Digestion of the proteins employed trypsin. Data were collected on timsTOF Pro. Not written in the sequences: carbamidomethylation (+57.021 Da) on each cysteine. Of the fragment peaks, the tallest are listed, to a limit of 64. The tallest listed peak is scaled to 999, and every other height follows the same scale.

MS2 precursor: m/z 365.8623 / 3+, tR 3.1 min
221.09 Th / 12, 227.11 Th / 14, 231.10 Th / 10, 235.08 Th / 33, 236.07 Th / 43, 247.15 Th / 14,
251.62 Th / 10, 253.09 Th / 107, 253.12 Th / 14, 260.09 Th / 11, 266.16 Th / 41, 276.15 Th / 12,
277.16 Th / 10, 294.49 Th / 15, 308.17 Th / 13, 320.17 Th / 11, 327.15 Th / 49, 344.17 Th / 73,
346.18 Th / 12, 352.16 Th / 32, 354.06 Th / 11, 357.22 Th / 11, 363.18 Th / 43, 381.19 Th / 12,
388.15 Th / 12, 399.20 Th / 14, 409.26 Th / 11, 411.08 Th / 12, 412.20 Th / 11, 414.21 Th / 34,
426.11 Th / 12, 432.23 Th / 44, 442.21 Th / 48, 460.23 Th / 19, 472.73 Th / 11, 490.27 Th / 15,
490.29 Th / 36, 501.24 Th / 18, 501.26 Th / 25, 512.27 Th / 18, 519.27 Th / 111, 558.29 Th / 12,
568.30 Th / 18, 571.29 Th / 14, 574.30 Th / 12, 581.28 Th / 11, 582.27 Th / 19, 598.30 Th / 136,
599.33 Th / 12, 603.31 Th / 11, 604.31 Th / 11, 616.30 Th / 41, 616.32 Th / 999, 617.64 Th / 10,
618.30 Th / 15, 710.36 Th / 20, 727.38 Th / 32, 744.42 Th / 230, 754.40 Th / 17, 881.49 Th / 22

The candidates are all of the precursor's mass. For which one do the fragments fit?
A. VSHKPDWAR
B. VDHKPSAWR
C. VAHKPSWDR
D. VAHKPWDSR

Choice B, VDHKPSAWR. Per candidate, the matched b and y ions number 1 for A, 5 for B, 1 for C and 1 for D.

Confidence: confident, 99%
Explained peaks: y_3 at 432.23; y_4 at 519.27; y_5 at 616.32; y_6 at 744.42; y_7+++ at 294.49; b_3 at 352.16; y_2-NH3 at 344.17; y_4-H2O at 501.26; y_4-NH3++ at 251.62; y_6-NH3 at 727.38; DH internal at 253.09; HK internal at 266.16; DHK internal at 381.19; PSAW internal at 442.21